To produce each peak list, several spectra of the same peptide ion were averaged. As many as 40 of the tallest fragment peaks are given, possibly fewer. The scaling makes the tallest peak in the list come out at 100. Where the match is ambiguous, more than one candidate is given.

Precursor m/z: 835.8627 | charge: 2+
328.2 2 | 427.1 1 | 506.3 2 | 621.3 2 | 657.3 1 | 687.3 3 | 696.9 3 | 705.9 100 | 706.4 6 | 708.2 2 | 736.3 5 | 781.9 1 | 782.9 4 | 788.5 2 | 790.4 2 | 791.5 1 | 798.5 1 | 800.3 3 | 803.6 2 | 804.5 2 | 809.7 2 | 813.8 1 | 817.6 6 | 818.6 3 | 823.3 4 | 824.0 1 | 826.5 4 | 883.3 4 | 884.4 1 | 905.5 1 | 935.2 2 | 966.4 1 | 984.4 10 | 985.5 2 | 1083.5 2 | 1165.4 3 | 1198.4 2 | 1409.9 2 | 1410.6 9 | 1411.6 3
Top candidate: FIPDDVTFDDDESR
Confidence in the match: very strong, 99%
Modifications: none
Elemental formula: C72H103N17O29
Bond coverage: 6 of 13
Annotated peaks:
- 621.3: y_5
- 736.3: y_6
- 883.3: y_7
- 984.4: y_8
- 1410.6: y_12
- 705.9: y_12^2
- 687.3: b_6
- 1165.4: b_10
- 696.9: y_12-H2O^2
- 884.4: y_7 13C
- 985.5: y_8 13C
- 1411.6: y_12 13C

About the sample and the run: In terms of species, the sample is from Schizosaccharomyces pombe. Fragmented using CID. Low-resolution MS/MS; allow 0.5 m/z on fragment masses.